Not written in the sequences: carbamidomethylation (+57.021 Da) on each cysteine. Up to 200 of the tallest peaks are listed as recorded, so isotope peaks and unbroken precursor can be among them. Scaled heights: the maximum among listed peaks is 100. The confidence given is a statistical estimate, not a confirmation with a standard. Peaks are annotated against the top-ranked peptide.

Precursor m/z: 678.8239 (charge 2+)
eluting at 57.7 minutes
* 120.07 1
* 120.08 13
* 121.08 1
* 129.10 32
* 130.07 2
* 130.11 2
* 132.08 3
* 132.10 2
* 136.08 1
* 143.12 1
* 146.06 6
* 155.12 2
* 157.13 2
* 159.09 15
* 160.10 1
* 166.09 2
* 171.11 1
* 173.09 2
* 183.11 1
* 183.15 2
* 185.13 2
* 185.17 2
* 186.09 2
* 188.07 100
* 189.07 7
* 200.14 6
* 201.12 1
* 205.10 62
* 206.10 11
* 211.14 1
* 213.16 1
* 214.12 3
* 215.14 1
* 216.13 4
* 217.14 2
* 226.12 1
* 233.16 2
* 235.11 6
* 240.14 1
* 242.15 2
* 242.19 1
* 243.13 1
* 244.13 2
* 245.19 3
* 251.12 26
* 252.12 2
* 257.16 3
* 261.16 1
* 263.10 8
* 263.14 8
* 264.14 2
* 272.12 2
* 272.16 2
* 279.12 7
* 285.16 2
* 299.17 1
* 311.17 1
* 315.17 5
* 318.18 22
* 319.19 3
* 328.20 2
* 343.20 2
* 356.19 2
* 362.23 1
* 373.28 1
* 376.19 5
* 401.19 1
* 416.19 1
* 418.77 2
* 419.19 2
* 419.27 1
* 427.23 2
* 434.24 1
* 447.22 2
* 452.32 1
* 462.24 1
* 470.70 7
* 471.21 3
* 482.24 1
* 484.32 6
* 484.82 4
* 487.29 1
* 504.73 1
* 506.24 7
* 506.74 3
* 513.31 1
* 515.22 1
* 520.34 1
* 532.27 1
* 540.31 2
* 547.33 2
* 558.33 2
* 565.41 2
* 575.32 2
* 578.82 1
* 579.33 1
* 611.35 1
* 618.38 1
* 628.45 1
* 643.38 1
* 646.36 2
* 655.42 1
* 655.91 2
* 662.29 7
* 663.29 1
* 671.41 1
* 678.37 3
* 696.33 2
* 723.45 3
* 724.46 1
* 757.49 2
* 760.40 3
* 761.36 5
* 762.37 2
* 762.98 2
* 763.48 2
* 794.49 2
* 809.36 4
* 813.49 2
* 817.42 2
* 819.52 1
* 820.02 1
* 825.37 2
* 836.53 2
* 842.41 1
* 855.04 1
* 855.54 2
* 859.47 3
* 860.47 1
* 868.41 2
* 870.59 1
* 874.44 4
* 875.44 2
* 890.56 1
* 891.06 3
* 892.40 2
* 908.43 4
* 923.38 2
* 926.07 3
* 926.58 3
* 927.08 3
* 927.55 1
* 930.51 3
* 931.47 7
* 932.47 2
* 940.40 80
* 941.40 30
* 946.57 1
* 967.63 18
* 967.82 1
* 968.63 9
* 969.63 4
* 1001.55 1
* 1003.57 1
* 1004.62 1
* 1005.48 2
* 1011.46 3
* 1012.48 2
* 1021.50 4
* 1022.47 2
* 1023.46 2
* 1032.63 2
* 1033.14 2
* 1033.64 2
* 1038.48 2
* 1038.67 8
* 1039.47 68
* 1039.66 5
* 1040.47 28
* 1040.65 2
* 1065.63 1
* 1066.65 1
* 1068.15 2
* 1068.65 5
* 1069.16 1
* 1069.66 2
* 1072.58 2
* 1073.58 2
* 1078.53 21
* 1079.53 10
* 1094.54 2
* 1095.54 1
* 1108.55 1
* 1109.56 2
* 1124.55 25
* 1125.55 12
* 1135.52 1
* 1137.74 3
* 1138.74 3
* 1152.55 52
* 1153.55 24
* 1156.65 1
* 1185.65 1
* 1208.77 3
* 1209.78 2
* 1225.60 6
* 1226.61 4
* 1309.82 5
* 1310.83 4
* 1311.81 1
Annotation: 940.40 -> b_7 | 1039.47 -> b_8 | 205.10 -> y_1 | 1152.55 -> b_9 | 941.40 -> b_7 isotope | 1040.47 -> b_8 isotope | 251.12 -> a_2 | 1124.55 -> a_9 | 1153.55 -> b_9 isotope | 318.18 -> y_2 | 1078.53 -> y_8 | 159.09 -> imm W | 120.08 -> imm F | 1125.55 -> a_9 isotope | 206.10 -> y_1 isotope | 1079.53 -> y_8 isotope | 279.12 -> b_2 | 470.70 -> b_7^2+ | 931.47 -> y_7 | 1225.60 -> y_9 | 1226.61 -> y_9 isotope | 319.19 -> y_2 isotope | 471.21 -> b_7^2+ isotope | 696.33 -> b_5 | 923.38 -> b_7-NH3 | 932.47 -> y_7 isotope | 252.12 -> a_2 isotope | 825.37 -> b_6 | 817.42 -> y_6 | 185.17 -> internal VL-CO | 515.22 -> internal NRED | 532.27 -> y_4 | 1135.52 -> b_9-NH3 | 213.16 -> internal VL | 160.10 -> imm W isotope | 121.08 -> imm F isotope
Proposed sequence: MFFNREDVLW, high
PTMs: none; Theoretical neutral mass: 1355.6332 Da; Error: +0.0 ppm; Share of listed intensity explained: 52%; Bond coverage: 9 of 9; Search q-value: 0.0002; Protein match: Pre-rRNA-processing protein TSR1 homolog (TSR1, Q2NL82); Location: 716-725; Precursor neutral mass: 1355.633 Da

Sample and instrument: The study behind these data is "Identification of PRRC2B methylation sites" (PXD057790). The sample derives from Homo sapiens. Anti-HA immunoprecipitation from HEK 293T cells; S-trap digestion with chymotrypsin, reduction and alkylation, Oasis HLB cleanup; nanoAcquity nanoLC on Q Exactive Plus, DDA Top10; Proteome Discoverer search for arginine methylation. Conditions of this sample: strain: HEK 293T; extract: chymotrypsin digest. Digestion enzyme: chymotrypsin. The method of fragmentation was HCD.